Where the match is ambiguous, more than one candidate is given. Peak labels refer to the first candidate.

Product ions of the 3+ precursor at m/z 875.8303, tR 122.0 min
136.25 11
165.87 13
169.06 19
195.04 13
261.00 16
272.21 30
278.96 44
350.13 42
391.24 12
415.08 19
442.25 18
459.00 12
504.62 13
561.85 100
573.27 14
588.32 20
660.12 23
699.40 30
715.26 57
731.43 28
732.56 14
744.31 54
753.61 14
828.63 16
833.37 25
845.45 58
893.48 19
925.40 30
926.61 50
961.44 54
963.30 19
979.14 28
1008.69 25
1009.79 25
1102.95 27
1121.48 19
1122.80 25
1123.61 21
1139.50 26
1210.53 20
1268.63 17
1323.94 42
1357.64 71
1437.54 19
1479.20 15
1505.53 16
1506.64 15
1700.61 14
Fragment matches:
391.24 y3
660.12 y6
731.43 y7
828.63 y8
925.40 y9
1121.48 y11
1268.63 y12
165.87 b1
278.96 b2
350.13 b3
1357.64 b14
1700.61 b17
833.37 b8-H2O
261.00 b2-H2O or y2-NH3
573.27 a6 or b11^2+
732.56 y7 isotope
Candidate: [Formyl]-HLAPPGLHPVPGGVFPVPPAAVVLMK [low, 40%]; or another sequence or form [low, 60%]
Observed mass: 2624.469 Da

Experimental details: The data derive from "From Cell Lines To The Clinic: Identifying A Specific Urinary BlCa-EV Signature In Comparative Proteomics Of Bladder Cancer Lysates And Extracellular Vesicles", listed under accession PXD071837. The sample was obtained from Homo sapiens. Digestion was done with trypsin. Tandem mass spectra were obtained on Orbitrap Eclipse by means of HCD fragmentation. MS2 resolution: low (0.5 m/z tolerance).